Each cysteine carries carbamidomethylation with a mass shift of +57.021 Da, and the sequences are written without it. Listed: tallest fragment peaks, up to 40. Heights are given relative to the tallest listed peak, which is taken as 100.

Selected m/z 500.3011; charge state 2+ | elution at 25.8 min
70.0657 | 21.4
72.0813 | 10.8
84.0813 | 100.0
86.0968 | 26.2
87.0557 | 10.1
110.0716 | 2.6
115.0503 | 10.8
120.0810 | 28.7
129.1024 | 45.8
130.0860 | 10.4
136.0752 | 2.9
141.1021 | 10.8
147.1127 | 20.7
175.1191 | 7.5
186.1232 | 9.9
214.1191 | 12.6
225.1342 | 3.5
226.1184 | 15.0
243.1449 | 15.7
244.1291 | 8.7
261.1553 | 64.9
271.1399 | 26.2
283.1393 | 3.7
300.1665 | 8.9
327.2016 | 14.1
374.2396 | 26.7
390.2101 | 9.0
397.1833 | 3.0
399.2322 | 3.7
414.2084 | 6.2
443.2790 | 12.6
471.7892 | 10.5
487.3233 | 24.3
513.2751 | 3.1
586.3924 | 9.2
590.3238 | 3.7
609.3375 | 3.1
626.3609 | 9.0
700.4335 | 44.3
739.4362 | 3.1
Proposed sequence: GK(gg)NVLINK (confidence 99%)
PTMs: a diglycine remnant of ubiquitin on K2 | Calculated monoisotopic mass: 998.5873 Da | Share of listed intensity explained: 76% | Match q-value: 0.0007 | From protein: Calreticulin (Calr, P14211) | Residues: 152-159 | Measured neutral mass: 998.588 Da | Order not fixed by the main ion series: none
Fragment ions:
* 72.0813 = Imm-V
* 84.0813 = Imm-K-NH3
* 86.0968 = Imm-L/I
* 87.0557 = Imm-N
* 129.1024 = y1-H2O
* 130.0860 = y1-NH3
* 147.1127 = y1
* 186.1232 = internal-NV-CO
* 214.1191 = internal-NV
* 243.1449 = y2-H2O
* 244.1291 = y2-NH3
* 261.1553 = y2
* 283.1393 = b2-NH3
* 300.1665 = b2
* 327.2016 = internal-NVL
* 374.2396 = y3
* 397.1833 = b3-NH3
* 414.2084 = b3
* 471.7892 = y7 2+
* 487.3233 = y4
* 513.2751 = b4
* 586.3924 = y5
* 609.3375 = b5-NH3
* 626.3609 = b5
* 700.4335 = y6

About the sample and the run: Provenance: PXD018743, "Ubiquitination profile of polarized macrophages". Material from Mus musculus was analysed. Conditions of this sample: material: macrophages; treatment: lipopolysaccharide; extract: K-ε-GG ubiquitin remnant peptide enrichment. Peptides were generated by digestion with trypsin. The peptide ions were fragmented by HCD; the mass spectrometer was Q Exactive.